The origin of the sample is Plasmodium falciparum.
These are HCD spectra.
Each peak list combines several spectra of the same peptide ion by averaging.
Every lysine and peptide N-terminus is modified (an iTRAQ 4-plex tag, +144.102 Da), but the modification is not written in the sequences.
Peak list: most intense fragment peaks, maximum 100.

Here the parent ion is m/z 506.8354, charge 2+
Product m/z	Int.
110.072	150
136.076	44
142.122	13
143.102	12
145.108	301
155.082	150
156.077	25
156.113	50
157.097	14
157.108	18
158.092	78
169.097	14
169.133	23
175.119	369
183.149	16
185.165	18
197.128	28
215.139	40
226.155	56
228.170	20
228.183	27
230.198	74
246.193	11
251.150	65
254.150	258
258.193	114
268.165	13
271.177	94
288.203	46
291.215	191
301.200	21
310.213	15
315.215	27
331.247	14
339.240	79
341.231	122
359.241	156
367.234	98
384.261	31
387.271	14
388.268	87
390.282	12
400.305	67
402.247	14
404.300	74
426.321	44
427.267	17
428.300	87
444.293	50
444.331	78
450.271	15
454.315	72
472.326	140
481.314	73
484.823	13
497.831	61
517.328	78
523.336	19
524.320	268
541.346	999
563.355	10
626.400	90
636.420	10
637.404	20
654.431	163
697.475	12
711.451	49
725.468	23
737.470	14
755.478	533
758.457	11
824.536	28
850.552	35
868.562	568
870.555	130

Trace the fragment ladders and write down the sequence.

Precursor record: m/z 506.8354 | charge 2+ | neutral mass 1011.656 Da.

Reading from the C-terminal end, the y series starts at water plus a proton (19.018):
y1 175.119: +156.101 = R
y2 288.203: +113.084 = L/I
y3 387.271: +99.068 = V
y4 444.293: +57.022 = G
y5 541.346: +97.053 = P
y6 654.431: +113.085 = L/I
y7 755.478: +101.047 = T
Beyond the last y ion, up to the whole peptide (MH+): 257.19 = L/I with the terminal +144.10

Series: b; read from: N-terminus; start: a proton (1.007):
b1 258.193: +257.186 = L/I with the terminal +144.10
b2 359.241: +101.048 = T
b3 472.326: +113.085 = L/I
b5 626.400: +154.074 = possibly G + P (order not shown)
b6 725.468: +99.068 = V
Beyond the last b ion, up to the whole peptide (MH+, less water): 269.18 = possibly L/I + R (order not shown)

The matched sequence, LTIPGVLR, has a theoretical mass of 1011.656 Da. Note that the steps do not separate L from I.

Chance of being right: 99%
Peak identities: 145.108 intact tag; 155.082 internal PG; 157.097 internal GV; 157.108 y1-H2O+; 158.092 y1-NH3+; 175.119 y1+; 197.128 internal TI-H2O; 215.139 internal TI; 230.198 a1+; 254.150 internal PGV; 258.193 b1+; 268.165 internal IPG; 271.177 y5++; 288.203 y2+; 331.247 a2+; 341.231 b2-H2O+; 359.241 b2+; 367.234 internal IPGV; 387.271 y3+; 427.267 y4-NH3+; 444.293 y4+; 444.331 a3+; 454.315 b3-H2O+; 472.326 b3+; 497.831 precursor-H2O++; 524.320 y5-NH3+; 541.346 y5+; 626.400 b5+; 637.404 y6-NH3+; 654.431 y6+; 697.475 a6+; 725.468 b6+; 737.470 y7-H2O+; 755.478 y7+